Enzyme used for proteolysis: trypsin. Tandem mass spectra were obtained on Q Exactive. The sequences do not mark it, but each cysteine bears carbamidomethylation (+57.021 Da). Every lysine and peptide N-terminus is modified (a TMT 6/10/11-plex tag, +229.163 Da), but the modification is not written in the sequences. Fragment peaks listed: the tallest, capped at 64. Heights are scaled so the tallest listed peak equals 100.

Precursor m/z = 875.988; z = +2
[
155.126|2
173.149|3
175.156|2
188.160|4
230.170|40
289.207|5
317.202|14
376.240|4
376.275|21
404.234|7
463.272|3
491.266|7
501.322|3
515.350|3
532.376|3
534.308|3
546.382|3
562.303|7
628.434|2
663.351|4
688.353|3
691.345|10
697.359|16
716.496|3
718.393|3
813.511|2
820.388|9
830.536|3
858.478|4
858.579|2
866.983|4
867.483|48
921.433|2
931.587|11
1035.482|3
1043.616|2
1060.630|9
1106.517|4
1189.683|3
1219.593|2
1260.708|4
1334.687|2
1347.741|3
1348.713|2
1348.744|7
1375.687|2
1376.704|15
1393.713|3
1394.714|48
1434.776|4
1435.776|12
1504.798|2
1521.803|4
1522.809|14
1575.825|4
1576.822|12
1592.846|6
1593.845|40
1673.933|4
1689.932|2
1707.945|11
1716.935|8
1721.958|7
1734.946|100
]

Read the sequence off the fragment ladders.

The precursor ion (m/z 875.988, charge 2+) has a neutral mass of 1749.961 Da.

We read the y series from the C-terminus, starting from water plus a proton (19.018):
y1 376.275: +357.257 = K(+229.16)
y2 532.376: +156.101 = R
y4 716.496: +184.120 = maybe A + L/I; order not shown
y5 830.536: +114.040 = N
y6 931.587: +101.051 = T
y7 1060.630: +129.043 = E
y8 1189.683: +129.053 = E
y9 1260.708: +71.025 = A
y10 1347.741: +87.033 = S
y11 1434.776: +87.035 = S
What remains between the final y ion and the whole peptide (MH+)? 316.19 = S with the terminal +229.16

For the b series, read from the N-terminus and start from a proton (1.007):
b1 317.202: +316.195 = S with the terminal +229.16
b2 404.234: +87.032 = S
b3 491.266: +87.032 = S
b4 562.303: +71.037 = A
b5 691.345: +129.042 = E
b6 820.388: +129.043 = E
b7 921.433: +101.045 = T
b8 1035.482: +114.049 = N
b9 1106.517: +71.035 = A
b10 1219.593: +113.076 = L/I
MH+ minus water minus the last b ion: 513.37 = maybe K(+229.16) + R; order not shown

Peptide match SSSAEETNAIRK; calc. mass 1749.963 Da. The masses do not tell L from I, so that choice is not read from the ladders.

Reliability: firm, 99%
Peak annotations: 230.170 intact tag, 289.207 a1, 317.202 b1, 376.240 a2, 376.275 y1, 404.234 b2, 463.272 a3, 491.266 b3, 515.350 y2-17, 532.376 y2, 534.308 a4, 562.303 b4, 628.434 y3-17, 663.351 a5, 688.353 b11(2+), 691.345 b5, 716.496 y4, 813.511 y5-17, 820.388 b6, 830.536 y5, 866.983 precursor-18(2+), 921.433 b7, 931.587 y6, 1035.482 b8, 1060.630 y7, 1106.517 b9, 1189.683 y8, 1219.593 b10, 1260.708 y9, 1347.741 y10, 1434.776 y11